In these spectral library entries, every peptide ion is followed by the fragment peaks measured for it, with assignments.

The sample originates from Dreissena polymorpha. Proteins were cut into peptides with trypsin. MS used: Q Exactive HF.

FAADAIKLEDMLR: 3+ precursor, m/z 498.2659
#1 103.055: 4%
#2 115.086: 3% internal-AA-CO
#3 120.081: 100% immonium F
#4 129.102: 21%
#5 143.081: 1% internal-AA
#6 157.133: 2%
#7 159.076: 1% internal-AD-CO
#8 175.119: 8% y1
#9 187.071: 5% internal-AD
#10 191.118: 24% a2
#11 212.836: 5%
#12 219.112: 13% b2
#13 230.113: 1%
#14 242.187: 1% internal-IK
#15 258.108: 21% internal-AAD
#16 301.151: 3%
#17 325.186: 3%
#18 329.145: 7% internal-AADA
#19 343.198: 2%
#20 358.158: 1% internal-LED
#21 371.189: 1%
#22 419.244: 10% y3
#23 452.750: 7% y7 2+
#24 534.268: 7% y4
#25 544.811: 2% y9 2+
#26 602.319: 3% y10 2+
#27 637.837: 4% y11 2+
#28 663.314: 12% y5
#29 673.361: 3% y12 2+
#30 776.397: 29% y6
#31 887.470: 1% y7-NH3
#32 904.491: 27% y7
#33 1017.572: 4% y8
#34 1088.604: 2% y9
Match confidence: 0.99

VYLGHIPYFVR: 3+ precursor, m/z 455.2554
#1 110.072: 34% immonium H
#2 120.081: 11% immonium F
#3 129.102: 13%
#4 136.076: 81% immonium Y
#5 147.112: 4%
#6 167.092: 10% internal-GH-CO
#7 173.128: 4%
#8 175.119: 28% y1
#9 195.087: 27% internal-GH
#10 223.155: 16% internal-HI-CO
#11 233.127: 5% internal-PY-CO
#12 235.144: 27% a2
#13 239.161: 13%
#14 249.159: 10%
#15 251.148: 3% internal-HI
#16 257.160: 3% y2-NH3
#17 261.123: 9% internal-PY
#18 263.138: 3% b2
#19 274.186: 11% y2
#20 290.163: 3%
#21 308.172: 47% internal-LGH
#22 327.179: 3%
#23 393.261: 3%
#24 408.194: 5%
#25 421.254: 12% y3
#26 443.241: 3%
#27 471.233: 5% internal-YLGH
#28 584.318: 8% y4
#29 664.347: 5% y5-NH3
#30 681.371: 100% y5
#31 794.451: 19% y6
#32 988.530: 11% y8
Match confidence: 0.99

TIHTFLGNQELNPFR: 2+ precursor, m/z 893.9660
#1 127.087: 6%
#2 129.102: 17%
#3 136.076: 19%
#4 138.055: 4%
#5 158.092: 4% y1-NH3
#6 175.120: 28% y1
#7 187.144: 21% a2
#8 194.092: 4%
#9 221.104: 6% internal-HT-H2O
#10 239.114: 47% internal-HT
#11 279.146: 5%
#12 290.161: 12%
#13 324.144: 4%
#14 334.187: 16% b3-H2O
#15 352.198: 52% b3
#16 380.193: 4%
#17 386.181: 4% internal-HTF
#18 402.215: 4% y3-NH3
#19 416.300: 5%
#20 419.241: 20% y3
#21 435.233: 14% b4-H2O
#22 453.243: 23% b4
#23 504.741: 14%
#24 516.257: 5% y4-NH3
#25 533.285: 17% y4
#26 560.256: 5%
#27 582.303: 17% b5-H2O
#28 598.366: 13%
#29 600.313: 10% b5
#30 646.366: 18% y5
#31 669.403: 16%
#32 775.411: 6% y6
#33 777.893: 33% y13-H2O 2+
#34 782.499: 22%
#35 786.900: 21% y13 2+
#36 851.455: 14%
#37 864.444: 6%
#38 864.958: 5%
#39 872.955: 5%
#40 881.563: 19%
#41 884.961: 5% parent-H2O 2+
#42 885.455: 12% parent-NH3 2+
#43 903.461: 5% y7
#44 946.414: 4%
#45 1017.507: 14% y8
#46 1034.531: 4%
#47 1044.623: 32%
#48 1074.534: 100% y9
#49 1091.521: 4%
#50 1102.485: 5%
#51 1130.525: 4%
#52 1170.577: 4%
#53 1174.586: 4%
#54 1181.687: 14%
#55 1187.615: 55% y10
#56 1189.612: 6%
#57 1334.686: 72% y11
#58 1417.719: 4% y12-H2O
#59 1419.675: 5%
#60 1435.736: 79% y12
#61 1437.724: 15%
#62 1445.708: 14%
#63 1572.784: 4% y13
#64 1573.798: 6% y13 13C
Match confidence: 0.99